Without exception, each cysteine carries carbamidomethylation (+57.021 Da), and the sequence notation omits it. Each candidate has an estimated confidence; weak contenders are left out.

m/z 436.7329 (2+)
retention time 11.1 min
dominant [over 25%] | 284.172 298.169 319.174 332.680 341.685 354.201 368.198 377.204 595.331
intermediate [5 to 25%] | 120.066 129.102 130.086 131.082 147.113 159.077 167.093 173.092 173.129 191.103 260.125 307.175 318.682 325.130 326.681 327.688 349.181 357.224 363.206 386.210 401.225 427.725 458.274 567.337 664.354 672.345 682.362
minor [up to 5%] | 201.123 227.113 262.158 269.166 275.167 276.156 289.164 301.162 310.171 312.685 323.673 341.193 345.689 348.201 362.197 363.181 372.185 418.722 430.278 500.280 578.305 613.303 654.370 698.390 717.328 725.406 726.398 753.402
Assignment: SIRTHSAT
Match probability: 98%
Modifications: none; Formula: C35H61N13O13; Precursor mass error: +0.1 ppm; Cleavages seen: 6 of 7; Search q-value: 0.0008; Termini: one end was not made by the enzyme
Annotated peaks: 120.066 y1 | 131.082 SA-CO internal | 159.077 SA internal | 173.092 y2-H2O | 173.129 a2 | 191.103 y2 | 201.123 b2 | 260.125 y3-H2O | 289.164 b5-H2O(2+) | 298.169 b5(2+) | 332.680 b6-H2O(2+) | 341.685 b6(2+) | 357.224 b3 | 368.198 b7-H2O(2+) | 377.204 b7(2+) | 427.725 precursor-H2O(2+) | 430.278 a4 | 458.274 b4 | 567.337 a5 | 578.305 b5-NH3 | 595.331 b5 | 654.370 a6 | 664.354 b6-H2O | 672.345 y6 | 682.362 b6 | 725.406 a7 | 753.402 b7

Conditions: The digesting enzyme was trypsin. The peptide ions were fragmented by HCD; the mass spectrometer was Orbitrap Exploris 480.